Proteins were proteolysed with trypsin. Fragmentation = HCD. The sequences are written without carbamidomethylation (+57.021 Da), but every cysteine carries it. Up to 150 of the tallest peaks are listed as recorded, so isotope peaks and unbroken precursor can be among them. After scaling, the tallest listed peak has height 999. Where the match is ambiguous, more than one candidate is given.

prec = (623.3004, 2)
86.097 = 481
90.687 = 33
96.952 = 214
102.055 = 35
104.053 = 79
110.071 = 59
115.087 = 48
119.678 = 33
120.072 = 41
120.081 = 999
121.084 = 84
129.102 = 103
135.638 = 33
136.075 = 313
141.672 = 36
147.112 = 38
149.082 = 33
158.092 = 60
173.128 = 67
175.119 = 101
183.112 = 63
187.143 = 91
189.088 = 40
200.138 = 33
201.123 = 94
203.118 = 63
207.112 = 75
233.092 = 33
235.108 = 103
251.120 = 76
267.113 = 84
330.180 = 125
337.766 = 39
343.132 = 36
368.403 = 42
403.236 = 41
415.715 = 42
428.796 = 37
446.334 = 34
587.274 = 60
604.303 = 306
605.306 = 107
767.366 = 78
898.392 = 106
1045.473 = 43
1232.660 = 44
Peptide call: LSFMYPSSTGR
Chance of being right: 99%
Mods: none
Precursor mass error: +0.2 ppm
Matched intensity: 69%
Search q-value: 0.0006
Order taken from the database: L1-S2, F3-M4, P6-G10
Explained peaks: 86.097 immonium L/I | 104.053 immonium M | 120.081 immonium F | 121.084 immonium F M+1 | 136.075 immonium Y | 158.092 y1-NH3+ | 173.128 a2+ | 175.119 y1+ | 183.112 b2-H2O+ | 189.088 internal-ST | 201.123 b2+ | 207.112 internal-SF-CO | 235.108 internal-SF | 330.180 b3-H2O+ | 587.274 y6-NH3+ | 604.303 y6+ | 605.306 y6+ M+1 | 767.366 y7+ | 1045.473 y9+